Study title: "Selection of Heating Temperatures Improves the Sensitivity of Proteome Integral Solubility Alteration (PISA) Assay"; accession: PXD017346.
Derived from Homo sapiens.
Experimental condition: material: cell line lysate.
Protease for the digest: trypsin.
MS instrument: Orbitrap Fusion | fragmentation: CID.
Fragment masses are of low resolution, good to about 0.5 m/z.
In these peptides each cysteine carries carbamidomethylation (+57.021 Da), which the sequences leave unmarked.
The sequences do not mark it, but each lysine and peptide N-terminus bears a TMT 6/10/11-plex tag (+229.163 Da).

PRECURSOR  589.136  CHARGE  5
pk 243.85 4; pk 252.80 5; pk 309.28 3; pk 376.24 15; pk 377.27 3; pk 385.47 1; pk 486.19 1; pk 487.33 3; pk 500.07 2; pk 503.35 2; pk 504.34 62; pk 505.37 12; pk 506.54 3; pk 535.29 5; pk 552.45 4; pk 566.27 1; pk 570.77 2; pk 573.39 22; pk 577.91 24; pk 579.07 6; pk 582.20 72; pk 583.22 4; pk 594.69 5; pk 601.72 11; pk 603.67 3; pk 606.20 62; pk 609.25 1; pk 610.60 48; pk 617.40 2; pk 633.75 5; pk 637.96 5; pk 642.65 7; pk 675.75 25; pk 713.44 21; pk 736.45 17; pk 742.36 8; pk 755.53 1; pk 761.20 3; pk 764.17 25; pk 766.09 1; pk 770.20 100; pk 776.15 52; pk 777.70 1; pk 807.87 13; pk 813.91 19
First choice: YRPQTLNDLISHQDILSTIQK (confidence 99%)
Formula: C125[13C]8H219N33[15N]2O39 | Calculated monoisotopic mass: 2940.6439 Da | Intensity explained: 30% | Bond coverage: 5 of 20 | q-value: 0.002 | From protein: Replication factor C subunit 5 (RFC5, P40937) | Neutral mass: 2940.644 Da | Order taken from the database: Y1-I15, L16-S17
Assigned peaks: 504.34 y2 | 776.15 b18^3 | 675.75 b15^3 | 713.44 b10-18^2 or b16^3 | 376.24 y1 | 505.37 y2 iso1 | 742.36 b17^3 | 252.80 y2^2 | 377.27 y1 iso1 | 309.28 y3^2 | 487.33 y2-17